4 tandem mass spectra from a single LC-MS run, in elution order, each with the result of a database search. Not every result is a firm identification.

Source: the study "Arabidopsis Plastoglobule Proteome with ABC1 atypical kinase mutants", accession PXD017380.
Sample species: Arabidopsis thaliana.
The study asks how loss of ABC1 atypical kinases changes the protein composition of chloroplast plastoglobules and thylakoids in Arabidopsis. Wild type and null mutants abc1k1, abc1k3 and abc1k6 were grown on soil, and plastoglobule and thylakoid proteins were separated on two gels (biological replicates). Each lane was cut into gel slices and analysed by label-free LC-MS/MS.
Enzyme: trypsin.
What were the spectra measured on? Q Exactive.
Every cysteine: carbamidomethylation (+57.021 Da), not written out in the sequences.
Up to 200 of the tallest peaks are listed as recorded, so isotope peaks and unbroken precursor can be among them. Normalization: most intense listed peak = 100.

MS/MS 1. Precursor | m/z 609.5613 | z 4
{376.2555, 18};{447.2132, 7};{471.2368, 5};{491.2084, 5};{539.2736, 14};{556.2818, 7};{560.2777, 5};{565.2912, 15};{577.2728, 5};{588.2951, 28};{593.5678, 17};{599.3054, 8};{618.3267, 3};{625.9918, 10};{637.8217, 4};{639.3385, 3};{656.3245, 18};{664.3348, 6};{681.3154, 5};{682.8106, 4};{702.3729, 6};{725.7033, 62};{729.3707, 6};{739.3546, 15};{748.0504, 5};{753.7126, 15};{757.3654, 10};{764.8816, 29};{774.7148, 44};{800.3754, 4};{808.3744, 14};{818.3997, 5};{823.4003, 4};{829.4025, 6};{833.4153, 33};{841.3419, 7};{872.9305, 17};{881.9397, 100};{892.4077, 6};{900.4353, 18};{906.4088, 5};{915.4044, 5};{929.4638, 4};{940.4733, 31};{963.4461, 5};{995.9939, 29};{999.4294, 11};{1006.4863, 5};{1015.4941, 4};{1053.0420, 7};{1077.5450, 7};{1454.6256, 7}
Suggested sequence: IM[+15.9949]ALDLPHGGHLSHGYQTDTKK, probability 99%
Interpreted peaks: 376.2555 [y3], 539.2736 [y9++], 560.2777 [b5], 588.2951 [y16+++], 599.3054 [int PHGGHL], 625.9918 [y17+++], 639.3385 [y11++], 664.3348 [y18+++], 702.3729 [y6-H2O], 725.7033 [y20+++], 764.8816 [y14++], 774.7148 [y21+++], 833.4153 [y15++], 872.9305 [y16-H2O++], 881.9397 [y16++], 929.4638 [y17-H2O++], 940.4733 [y8], 995.9939 [y18++], 1077.5450 [y9]

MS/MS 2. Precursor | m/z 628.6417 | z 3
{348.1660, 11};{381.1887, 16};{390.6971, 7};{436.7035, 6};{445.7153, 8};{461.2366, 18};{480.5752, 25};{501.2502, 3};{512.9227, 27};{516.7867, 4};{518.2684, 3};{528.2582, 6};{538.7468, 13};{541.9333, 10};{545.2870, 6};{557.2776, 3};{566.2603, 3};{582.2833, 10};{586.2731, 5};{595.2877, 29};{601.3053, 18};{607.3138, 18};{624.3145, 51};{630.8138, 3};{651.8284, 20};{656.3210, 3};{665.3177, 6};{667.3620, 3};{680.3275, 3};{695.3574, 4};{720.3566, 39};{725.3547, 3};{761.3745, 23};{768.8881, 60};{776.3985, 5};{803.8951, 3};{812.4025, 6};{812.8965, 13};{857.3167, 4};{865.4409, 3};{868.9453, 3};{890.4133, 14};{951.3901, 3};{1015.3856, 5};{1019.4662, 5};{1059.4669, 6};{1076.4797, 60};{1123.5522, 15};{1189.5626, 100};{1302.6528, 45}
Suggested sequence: M[+15.9949]LSPHILGEEHYNTAR, probability 99%
Interpreted peaks: 348.1660 [b3], 381.1887 [y6++], 436.7035 [y7-H2O++], 445.7153 [y7++], 512.9227 [y13+++], 538.7468 [y9++], 582.2833 [b5], 586.2731 [y10-H2O++], 595.2877 [y10++], 607.3138 [precursor-CH4SO+++], 624.3145 [y5], 630.8138 [b11++], 651.8284 [y11++], 667.3620 [a6], 695.3574 [b6], 720.3566 [y12++], 761.3745 [y6], 768.8881 [y13++], 803.8951 [y14-NH3++], 812.4025 [y14++], 868.9453 [y15++], 890.4133 [y7], 1019.4662 [y8], 1059.4669 [y9-NH3], 1076.4797 [y9], 1123.5522 [b10], 1189.5626 [y10], 1302.6528 [y11]

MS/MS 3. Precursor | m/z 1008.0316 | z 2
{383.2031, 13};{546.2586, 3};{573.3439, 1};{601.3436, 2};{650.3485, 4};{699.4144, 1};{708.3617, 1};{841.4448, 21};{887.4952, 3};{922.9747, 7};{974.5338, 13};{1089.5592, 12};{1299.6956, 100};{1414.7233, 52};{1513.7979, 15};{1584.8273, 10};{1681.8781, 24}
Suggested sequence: not identified

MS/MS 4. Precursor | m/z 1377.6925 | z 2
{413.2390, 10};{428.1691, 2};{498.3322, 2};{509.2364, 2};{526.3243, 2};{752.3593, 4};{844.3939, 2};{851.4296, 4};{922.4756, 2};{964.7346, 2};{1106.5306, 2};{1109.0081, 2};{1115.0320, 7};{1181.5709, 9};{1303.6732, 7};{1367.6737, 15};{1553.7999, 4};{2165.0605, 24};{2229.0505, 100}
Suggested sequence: GLELIPSENFTSVSVMQAVGSVM[+15.9949]TNK, probability 90%
Interpreted peaks: 413.2390 [b4], 498.3322 [a5], 509.2364 [y4], 526.3243 [b5], 752.3593 [y7], 851.4296 [y8], 922.4756 [y9], 1106.5306 [y21-NH3++], 1115.0320 [y21++], 1181.5709 [y11], 1303.6732 [y13-CH4SO], 1367.6737 [y13], 2165.0605 [y21-CH4SO], 2229.0505 [y21]